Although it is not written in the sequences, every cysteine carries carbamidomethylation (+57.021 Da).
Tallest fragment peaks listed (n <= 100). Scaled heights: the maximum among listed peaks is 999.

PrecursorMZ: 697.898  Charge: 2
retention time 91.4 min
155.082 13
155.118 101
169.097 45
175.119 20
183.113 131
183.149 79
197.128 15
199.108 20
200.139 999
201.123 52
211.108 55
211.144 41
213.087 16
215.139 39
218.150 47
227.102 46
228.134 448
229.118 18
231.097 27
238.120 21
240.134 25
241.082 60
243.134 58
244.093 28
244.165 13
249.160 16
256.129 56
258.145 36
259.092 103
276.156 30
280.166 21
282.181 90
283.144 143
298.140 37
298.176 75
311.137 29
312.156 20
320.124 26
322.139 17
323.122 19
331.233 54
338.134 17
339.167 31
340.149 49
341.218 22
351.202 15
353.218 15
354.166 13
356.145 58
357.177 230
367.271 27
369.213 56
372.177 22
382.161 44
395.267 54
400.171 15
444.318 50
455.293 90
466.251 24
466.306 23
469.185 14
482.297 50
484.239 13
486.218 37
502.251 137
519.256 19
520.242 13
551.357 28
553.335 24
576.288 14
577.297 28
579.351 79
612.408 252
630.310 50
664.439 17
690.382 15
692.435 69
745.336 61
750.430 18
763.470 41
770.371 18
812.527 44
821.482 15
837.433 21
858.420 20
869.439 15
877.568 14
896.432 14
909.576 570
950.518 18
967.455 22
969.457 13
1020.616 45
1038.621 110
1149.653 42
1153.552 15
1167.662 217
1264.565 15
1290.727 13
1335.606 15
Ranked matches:
1. NIEEPISPALLAK (prob. 99%)
PTMs: none | Calculated monoisotopic mass: 1393.7817 Da | Intensity explained: 72% | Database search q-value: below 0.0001
What each peak is:
internal PA 169.097
internal PI-CO 183.149
internal EP-CO 199.108
a(2) 200.139
y(2)-NH3 201.123
b(2)-NH3 211.108
internal PI 211.144
internal IE-CO 215.139
y(2) 218.150
internal EP 227.102
b(2) 228.134
internal EE-CO 231.097
internal SPA-H2O 238.120
internal EE-H2O 241.082
internal IE 243.134
internal SPA 256.129
internal EE 259.092
internal PIS-H2O 280.166
internal PAL 282.181
internal PIS 298.176
y(3) 331.233
internal EEP-H2O 338.134
b(3)-H2O 339.167
b(3)-NH3 340.149
y(7)-H2O++ 341.218
internal IEE-H2O 354.166
internal EEP 356.145
b(3) 357.177
internal ISPA 369.213
internal IEE 372.177
internal PALL 395.267
y(4) 444.318
y(9)++ 455.293
internal PALLA 466.306
b(4) 486.218
internal PISPAL 579.351
y(6) 612.408
y(8) 812.527
y(9) 909.576
y(10)-H2O 1020.616
y(10) 1038.621
y(11)-H2O 1149.653
y(11) 1167.662

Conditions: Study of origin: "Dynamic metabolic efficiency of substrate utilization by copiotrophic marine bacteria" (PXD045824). Species listed for the study: Alteromonas macleodii and Ruegeria pomeroyi DSS-3. Conditions of this sample: strain: DSS-3; material: cells; medium: glucose + acetate. Digest: trypsin. Which instrument? Orbitrap Fusion.